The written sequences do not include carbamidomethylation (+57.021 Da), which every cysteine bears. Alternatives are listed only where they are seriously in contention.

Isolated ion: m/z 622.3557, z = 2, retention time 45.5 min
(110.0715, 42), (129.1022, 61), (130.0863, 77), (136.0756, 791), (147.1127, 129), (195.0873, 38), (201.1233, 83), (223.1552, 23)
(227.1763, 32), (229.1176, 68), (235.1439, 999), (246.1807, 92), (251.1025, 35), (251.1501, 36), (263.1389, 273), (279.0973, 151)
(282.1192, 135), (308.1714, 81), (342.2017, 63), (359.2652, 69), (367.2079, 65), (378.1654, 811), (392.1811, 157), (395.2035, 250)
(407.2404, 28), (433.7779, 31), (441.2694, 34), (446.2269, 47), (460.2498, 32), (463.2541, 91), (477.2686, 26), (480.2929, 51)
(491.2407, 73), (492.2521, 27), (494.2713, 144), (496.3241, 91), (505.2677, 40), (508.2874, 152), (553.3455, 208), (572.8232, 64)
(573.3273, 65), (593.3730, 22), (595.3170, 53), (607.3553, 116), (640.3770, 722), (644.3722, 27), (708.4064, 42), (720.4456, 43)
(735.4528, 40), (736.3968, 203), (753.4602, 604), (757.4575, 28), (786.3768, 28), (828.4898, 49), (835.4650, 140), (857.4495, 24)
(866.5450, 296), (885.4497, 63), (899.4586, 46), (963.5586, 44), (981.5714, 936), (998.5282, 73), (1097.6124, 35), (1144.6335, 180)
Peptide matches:
1. VYDLLSGHIVK [0.99]
Modifications: none | Molecular formula: C58H94N14O16 | Error: -0.3 ppm | Intensity explained: 84% | Bonds covered: 10 of 10 | Protein match: DDB1- and CUL4-associated factor 11 (DCAF11, Q8TEB1) | Location: 467-477 | Observed mass: 1242.697 Da | Residues whose order the peaks leave open: none
Matched peaks: 235.1439 = a2; 981.5714 = y9; 378.1654 = b3; 136.0756 = Y immonium; 640.3770 = y6; 753.4602 = y7; 866.5450 = y8; 263.1389 = b2; 395.2035 = int. LSGH; 553.3455 = y5; 1144.6335 = y10; 392.1811 = int. YDL; 279.0973 = int. YD; 282.1192 = int. SGH; 147.1127 = y1; 246.1807 = y2; 496.3241 = y4; 201.1233 = int. LS; 308.1714 = int. GHI; 130.0863 = y1-NH3; 998.5282 = b9; 359.2652 = y3; 229.1176 = int. DL; 573.3273 = y10++ M+1; 572.8232 = y10++; 885.4497 = b8; 342.2017 = int. DLL; 129.1022 = y1-H2O; 963.5586 = y9-H2O; 110.0715 = H immonium; 505.2677 = int. YDLL; 735.4528 = y7-H2O; 195.0873 = int. GH; 251.1501 = int. HI; 251.1025 = int. YD-CO; 227.1763 = int. LL; 433.7779 = y8++; 407.2404 = int. GHIV; 857.4495 = a8; 223.1552 = int. HI-CO

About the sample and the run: The specimen is from Homo sapiens. The fragments were produced by HCD.